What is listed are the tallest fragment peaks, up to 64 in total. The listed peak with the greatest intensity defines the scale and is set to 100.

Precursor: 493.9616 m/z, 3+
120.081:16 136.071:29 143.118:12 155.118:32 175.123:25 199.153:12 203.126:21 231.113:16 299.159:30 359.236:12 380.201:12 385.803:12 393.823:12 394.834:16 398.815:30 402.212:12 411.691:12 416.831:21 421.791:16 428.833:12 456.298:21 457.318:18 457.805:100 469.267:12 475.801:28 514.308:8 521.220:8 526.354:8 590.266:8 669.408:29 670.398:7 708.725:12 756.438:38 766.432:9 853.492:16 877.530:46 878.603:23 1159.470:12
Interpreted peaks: 359.236 [y3] | 456.298 [y4] | 669.408 [y7] | 756.438 [y8] | 853.492 [y9] | 231.113 [b2] | 514.308 [b5]
First choice: VMLLGIPSGGVPLAR
Confidence: confident, 99%
PTMs: none; Formula: C67H118N18O17S; Precursor mass error: -0.9 ppm; Matched intensity: 18%; Bond coverage: 7 of 14; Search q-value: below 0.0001; Organism: Corynebacterium glutamicum; Neutral mass: 1478.863 Da; Order taken from the database: V1-M2, L3-G5, G9-V11, L13-R15

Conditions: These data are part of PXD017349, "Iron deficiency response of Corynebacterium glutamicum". The sample material stems from Corynebacterium glutamicum ATCC 13032. The proteins underwent trypsin digestion. Acquisition instrument: TripleTOF 6600.